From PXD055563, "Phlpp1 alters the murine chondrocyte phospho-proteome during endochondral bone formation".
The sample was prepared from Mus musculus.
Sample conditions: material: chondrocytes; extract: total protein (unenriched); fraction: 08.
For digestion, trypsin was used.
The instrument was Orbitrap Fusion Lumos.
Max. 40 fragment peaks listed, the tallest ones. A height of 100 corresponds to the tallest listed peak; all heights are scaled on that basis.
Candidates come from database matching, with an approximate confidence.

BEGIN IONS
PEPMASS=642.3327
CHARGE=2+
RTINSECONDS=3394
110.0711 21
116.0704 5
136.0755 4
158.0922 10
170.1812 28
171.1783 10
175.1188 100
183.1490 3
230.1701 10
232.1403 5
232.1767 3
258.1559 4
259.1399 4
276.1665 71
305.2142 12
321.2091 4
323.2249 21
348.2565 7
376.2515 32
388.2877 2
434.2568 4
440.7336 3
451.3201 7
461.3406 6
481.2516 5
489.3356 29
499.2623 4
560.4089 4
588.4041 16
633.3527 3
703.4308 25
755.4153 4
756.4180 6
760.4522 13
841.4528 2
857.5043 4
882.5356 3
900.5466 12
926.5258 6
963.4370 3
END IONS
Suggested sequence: [+304.2071]-ALVDGPC[+47.9847]TR - 0.90
PTMs: a TMTpro tag on the N-terminus and trioxidation on C7
Calculated mass: 1282.6512 Da
Mass error: -0.3 ppm
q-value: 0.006
Peak annotations: y1 175.1188; y2 276.1665; b1 376.2515; b2 489.3356; b4 703.4308; b3 588.4041; b5 760.4522; tag ion 305.2142; y1-17 158.0922; a1 348.2565; a2 461.3406; b6 857.5043; y2-17 259.1399; a3 560.4089; y2-18 258.1559